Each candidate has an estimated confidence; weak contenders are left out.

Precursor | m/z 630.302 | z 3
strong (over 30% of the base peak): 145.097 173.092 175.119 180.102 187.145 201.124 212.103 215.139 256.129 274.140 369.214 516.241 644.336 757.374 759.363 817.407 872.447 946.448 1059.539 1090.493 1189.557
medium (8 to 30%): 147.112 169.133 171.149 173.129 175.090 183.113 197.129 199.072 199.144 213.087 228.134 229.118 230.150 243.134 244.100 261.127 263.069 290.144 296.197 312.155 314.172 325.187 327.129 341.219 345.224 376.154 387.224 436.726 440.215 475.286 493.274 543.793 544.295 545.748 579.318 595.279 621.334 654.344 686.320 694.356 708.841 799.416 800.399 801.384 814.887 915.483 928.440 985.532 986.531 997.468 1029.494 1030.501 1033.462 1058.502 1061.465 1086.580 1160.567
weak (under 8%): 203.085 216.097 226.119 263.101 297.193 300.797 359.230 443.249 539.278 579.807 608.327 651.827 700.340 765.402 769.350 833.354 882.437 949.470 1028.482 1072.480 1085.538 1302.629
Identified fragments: 175.12 -> y(1) +R, 345.22 -> y(3) +VA, 312.16 -> y(5)(2+) +YD, 817.41 -> y(6) +H(cam), 946.45 -> y(7) +E, 1033.46 -> y(8) +S, 1090.49 -> y(9) +G, 545.75 -> y(9)(2+), 1189.56 -> y(10) +V, 595.28 -> y(10)(2+), 1302.63 -> y(11) +I, 651.83 -> y(11)(2+), 708.84 -> y(12)(2+) +N, 757.37 -> y(13)(2+) +P, 814.89 -> y(14)(2+) +D, 261.13 -> b(2) +IM(ox), 376.15 -> b(3) +D, 700.34 -> b(6) +PNI, 799.42 -> b(7) +V, 1072.48 -> b(10) +GSE, 928.44 -> y(7)-H2O, 197.13 -> b(2)-CH4SO, 325.19 -> int(PNI), 327.13 -> int(DPN), 440.22 -> int(DPNI)
Call: IM(ox)DPNIVGSEH(cam)YDVAR (0.80)

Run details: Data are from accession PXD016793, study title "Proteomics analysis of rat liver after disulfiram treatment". The sample under study is from Rattus norvegicus. Recorded for this sample: strain: Sprague-Dawley; material: liver; treatment: none (standard diet alone); dose: 0 mg/kg body weight; medium: standard diet; time: 12 weeks. The digesting enzyme was trypsin. Instrument = Q Exactive; fragmentation = HCD.